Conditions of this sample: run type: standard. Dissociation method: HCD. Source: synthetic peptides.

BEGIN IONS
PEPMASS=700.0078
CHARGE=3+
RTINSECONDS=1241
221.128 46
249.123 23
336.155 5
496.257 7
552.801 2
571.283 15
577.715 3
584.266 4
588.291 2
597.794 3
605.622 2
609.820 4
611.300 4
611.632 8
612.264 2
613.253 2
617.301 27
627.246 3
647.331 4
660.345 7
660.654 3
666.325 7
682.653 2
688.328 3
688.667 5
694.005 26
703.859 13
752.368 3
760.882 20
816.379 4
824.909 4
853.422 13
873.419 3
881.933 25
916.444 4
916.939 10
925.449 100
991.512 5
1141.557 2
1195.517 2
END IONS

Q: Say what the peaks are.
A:
  221.128 a2
  249.123 b2
  336.155 b3
  496.257 y9^2
  552.801 y10^2
  588.291 y17^3
  609.820 y11^2
  617.301 y18^3
  660.345 y12^2
  666.325 y19^3
  694.005 parent-H2O^3
  703.859 y13^2
  752.368 y14-NH3^2
  760.882 y14^2
  824.909 y15^2
  853.422 y16^2
  873.419 y17-NH3^2
  881.933 y17^2
  916.444 y18-H2O^2
  916.939 y18-NH3^2
  925.449 y18^2
  991.512 y9

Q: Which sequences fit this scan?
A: TFSGGQNSTNLPHGHSTTRV (99%)